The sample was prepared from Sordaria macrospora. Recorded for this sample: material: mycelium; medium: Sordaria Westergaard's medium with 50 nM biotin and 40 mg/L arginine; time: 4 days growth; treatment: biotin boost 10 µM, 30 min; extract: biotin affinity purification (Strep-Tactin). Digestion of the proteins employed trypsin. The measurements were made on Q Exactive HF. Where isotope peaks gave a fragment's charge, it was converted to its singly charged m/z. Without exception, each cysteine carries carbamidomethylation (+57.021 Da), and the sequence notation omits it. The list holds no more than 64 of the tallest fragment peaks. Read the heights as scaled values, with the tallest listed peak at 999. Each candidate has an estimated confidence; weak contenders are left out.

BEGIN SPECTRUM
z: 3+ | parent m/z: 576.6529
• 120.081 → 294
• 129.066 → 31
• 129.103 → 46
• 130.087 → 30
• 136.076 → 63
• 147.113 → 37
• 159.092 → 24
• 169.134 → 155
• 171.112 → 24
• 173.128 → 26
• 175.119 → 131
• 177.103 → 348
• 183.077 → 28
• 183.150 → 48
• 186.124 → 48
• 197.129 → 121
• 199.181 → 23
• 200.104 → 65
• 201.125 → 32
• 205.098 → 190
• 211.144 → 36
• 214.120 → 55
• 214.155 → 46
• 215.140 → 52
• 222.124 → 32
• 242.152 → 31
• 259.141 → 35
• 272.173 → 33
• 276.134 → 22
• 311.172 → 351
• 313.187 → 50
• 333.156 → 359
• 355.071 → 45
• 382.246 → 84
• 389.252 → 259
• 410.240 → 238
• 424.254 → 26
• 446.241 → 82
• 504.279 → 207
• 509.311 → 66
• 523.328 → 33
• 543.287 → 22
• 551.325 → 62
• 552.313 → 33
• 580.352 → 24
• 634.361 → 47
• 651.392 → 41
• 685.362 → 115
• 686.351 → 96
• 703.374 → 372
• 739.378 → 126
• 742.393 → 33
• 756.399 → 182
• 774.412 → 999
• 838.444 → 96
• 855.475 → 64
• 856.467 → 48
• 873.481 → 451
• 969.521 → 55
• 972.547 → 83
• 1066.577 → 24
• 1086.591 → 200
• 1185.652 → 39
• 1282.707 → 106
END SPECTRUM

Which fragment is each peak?
120.081 (Imm-F) | 169.134 (internal PV-CO) | 171.112 (internal VA) | 175.119 (y1) | 177.103 (a2) | 183.150 (internal LP-CO) | 186.124 (y3-H2O++) | 197.129 (internal PV) | 200.104 (internal AQ) | 205.098 (b2) | 211.144 (internal LP) | 214.120 (internal VN) | 214.155 (internal QL-CO) | 215.140 (internal LT) | 242.152 (internal QL) | 259.141 (y2-NH3) | 276.134 (internal FQ) | 311.172 (internal PVN) | 313.187 (internal VNV) | 333.156 (b3) | 389.252 (y3) | 410.240 (internal PVNV) | 424.254 (internal LPVN) | 446.241 (b4) | 504.279 (y4) | 509.311 (internal PVNVV) | 685.362 (y6-H2O) | 686.351 (y6-NH3) | 703.374 (y6) | 739.378 (b7-NH3) | 756.399 (b7) | 774.412 (y7) | 838.444 (b8-NH3) | 855.475 (b8) | 873.481 (y8) | 972.547 (y9) | 1086.591 (y10) | 1185.652 (y11) | 1282.707 (y12)

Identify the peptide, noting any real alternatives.
* GFQLPVNVVAQADLTR	0.99